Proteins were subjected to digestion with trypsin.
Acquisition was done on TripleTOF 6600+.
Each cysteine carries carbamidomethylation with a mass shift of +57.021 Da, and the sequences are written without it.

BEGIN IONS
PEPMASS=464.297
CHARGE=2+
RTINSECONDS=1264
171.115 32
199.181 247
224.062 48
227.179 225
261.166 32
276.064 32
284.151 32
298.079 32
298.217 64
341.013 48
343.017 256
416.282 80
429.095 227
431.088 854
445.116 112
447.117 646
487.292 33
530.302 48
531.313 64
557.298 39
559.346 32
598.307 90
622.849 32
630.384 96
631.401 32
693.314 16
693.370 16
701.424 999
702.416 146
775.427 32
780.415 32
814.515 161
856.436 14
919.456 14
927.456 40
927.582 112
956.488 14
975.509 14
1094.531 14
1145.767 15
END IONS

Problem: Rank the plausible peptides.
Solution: ILAVDVGLK
ID confidence: 0.99

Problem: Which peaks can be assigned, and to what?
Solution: 199.181 = a2+, 227.179 = b2+, 298.217 = b3+, 416.282 = y4+, 531.313 = y5+, 630.384 = y6+, 701.424 = y7+, 814.515 = y8+

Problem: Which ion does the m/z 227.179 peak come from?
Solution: m/z 227.179 = b2+; the first 2 residues (IL), charge 1+.

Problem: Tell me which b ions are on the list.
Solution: b2 and b3.

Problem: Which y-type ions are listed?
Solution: y4, y5, y6, y7 and y8.